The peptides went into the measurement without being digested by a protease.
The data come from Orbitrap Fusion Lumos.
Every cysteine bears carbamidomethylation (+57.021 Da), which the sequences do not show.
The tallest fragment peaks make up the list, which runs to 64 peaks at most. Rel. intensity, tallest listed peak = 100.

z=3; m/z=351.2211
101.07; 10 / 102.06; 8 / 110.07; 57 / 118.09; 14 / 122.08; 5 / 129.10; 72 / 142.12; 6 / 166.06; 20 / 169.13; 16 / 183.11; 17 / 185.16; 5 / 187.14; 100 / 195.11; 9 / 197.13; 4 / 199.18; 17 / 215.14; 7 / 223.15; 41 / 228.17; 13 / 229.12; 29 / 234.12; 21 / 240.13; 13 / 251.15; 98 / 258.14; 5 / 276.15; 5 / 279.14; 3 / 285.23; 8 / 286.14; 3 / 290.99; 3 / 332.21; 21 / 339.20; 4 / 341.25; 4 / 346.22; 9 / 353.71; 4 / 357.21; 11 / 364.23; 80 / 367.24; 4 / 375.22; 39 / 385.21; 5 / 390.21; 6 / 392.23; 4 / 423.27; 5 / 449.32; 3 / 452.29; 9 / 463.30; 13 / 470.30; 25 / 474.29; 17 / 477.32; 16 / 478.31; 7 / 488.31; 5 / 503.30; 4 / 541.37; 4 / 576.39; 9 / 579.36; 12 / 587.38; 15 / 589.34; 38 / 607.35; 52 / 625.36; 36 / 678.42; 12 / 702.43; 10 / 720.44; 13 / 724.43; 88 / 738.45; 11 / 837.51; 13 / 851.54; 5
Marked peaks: 118.09 = y1, 375.22 = y3, 474.29 = y4, 587.38 = y5, 724.43 = y6, 837.51 = y7, 215.14 = b2, 229.12 = y2-H2O, 357.21 = y3-H2O, 353.71 = y6-H2O++, 197.13 = b2-H2O, 187.14 = a2, 341.25 = int. LVK, 364.23 = int. LLH, 463.30 = int. LHLV, 470.30 = int. LVKE, 477.32 = int. LLHL, 478.31 = int. HLVK, 102.06 = E immonium, 110.07 = H immonium
Candidates, best first:
#1 TLLHLVKEV: 99%
PTMs: none; Elemental formula: C49H86N12O13; Precursor mass error: -2.1 ppm; Matched intensity: 45%; Bond coverage: 6 of 8; Protein match: Protein DOP1B (DOP1B, Q9Y3R5); Protein positions: 1733-1741; Residues the ladder does not order: T1-L2, K7-E8